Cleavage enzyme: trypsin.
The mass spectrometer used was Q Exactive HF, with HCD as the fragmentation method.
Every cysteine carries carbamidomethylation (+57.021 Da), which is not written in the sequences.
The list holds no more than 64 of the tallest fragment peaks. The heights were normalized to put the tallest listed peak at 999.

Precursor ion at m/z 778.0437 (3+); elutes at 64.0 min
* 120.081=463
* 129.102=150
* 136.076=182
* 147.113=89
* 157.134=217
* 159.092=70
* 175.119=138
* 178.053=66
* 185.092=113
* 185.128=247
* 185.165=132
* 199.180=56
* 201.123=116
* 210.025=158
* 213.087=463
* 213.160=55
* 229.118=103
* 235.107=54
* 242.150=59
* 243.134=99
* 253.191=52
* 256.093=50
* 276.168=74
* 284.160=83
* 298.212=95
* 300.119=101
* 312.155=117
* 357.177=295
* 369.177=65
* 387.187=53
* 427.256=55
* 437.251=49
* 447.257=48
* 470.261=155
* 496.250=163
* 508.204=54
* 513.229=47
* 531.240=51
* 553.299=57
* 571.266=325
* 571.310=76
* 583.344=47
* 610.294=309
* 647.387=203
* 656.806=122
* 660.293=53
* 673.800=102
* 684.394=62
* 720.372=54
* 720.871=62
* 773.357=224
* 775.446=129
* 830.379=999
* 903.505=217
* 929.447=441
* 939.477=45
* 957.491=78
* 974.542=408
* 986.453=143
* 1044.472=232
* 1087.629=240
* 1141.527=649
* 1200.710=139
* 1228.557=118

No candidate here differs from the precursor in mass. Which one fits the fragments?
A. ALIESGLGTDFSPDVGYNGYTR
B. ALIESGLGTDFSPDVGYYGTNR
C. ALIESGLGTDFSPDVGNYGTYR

Which one? A, ALIESGLGTDFSPDVGYNGYTR. Matched b and y ion counts: 18 for A, 16 for B and 16 for C.

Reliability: very strong, 99%
Assignments:
- Imm-F, 120.081
- Imm-Y, 136.076
- a2, 157.134
- y1, 175.119
- int SP, 185.092
- b2, 185.128
- int PD, 213.087
- int FS, 235.107
- int IE, 243.134
- y2, 276.168
- b3, 298.212
- int SPD, 300.119
- int PDV, 312.155
- int PDVG, 369.177
- y6++, 387.187
- b4, 427.256
- y4, 496.250
- b6-H2O, 553.299
- y10++, 571.266
- b6, 571.310
- y5, 610.294
- b7, 684.394
- y6, 773.357
- y7, 830.379
- y8, 929.447
- b10-H2O, 939.477
- b10, 957.491
- y9, 1044.472
- y10, 1141.527
- y11, 1228.557
Probably mixed in: DLQLLAQQPIYVR, charge 2, m/z 778.94; its peaks: b2 229.118, b3 357.177, y3 437.251, b4 470.261, b5 583.344, y5 647.387, y6 775.446, y7 903.505, y8 974.542, y9 1087.629, y10 1200.710